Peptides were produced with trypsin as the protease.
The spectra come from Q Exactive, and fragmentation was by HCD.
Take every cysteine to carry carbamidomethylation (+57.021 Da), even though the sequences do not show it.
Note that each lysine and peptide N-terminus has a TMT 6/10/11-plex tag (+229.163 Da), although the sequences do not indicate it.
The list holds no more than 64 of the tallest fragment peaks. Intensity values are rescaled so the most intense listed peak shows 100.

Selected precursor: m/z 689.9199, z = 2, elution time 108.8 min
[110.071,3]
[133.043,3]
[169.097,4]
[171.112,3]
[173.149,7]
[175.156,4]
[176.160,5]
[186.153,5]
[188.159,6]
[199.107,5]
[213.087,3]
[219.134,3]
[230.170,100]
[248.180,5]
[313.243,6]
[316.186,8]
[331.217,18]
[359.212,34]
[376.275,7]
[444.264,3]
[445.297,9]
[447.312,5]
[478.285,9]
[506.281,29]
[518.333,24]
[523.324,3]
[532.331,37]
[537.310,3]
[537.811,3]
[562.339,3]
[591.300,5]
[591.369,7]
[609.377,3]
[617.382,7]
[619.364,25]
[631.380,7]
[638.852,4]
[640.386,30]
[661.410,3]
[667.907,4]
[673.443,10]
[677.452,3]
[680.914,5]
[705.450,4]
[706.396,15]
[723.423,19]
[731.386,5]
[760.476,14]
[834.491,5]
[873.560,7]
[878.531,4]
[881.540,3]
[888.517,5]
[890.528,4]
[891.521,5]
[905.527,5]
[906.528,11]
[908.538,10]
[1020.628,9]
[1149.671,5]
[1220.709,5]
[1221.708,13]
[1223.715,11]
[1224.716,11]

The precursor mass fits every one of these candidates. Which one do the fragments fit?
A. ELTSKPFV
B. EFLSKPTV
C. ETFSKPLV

Pick B, EFLSKPTV. The matched b and y ions number 3 for A, 12 for B and 3 for C.

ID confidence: 99%
Matched peaks: 219.134 y2 | 230.170 cleaved tag | 316.186 y3 | 331.217 a1 | 359.212 b1 | 478.285 a2 | 506.281 b2 | 523.324 b5-H2O²⁺ | 532.331 b5²⁺ | 591.369 a3 | 619.364 b3 | 631.380 b7²⁺ | 673.443 y4 | 680.914 prec-H2O²⁺ | 705.450 internal FLSK | 706.396 b4 | 760.476 y5 | 873.560 y6 | 1020.628 y7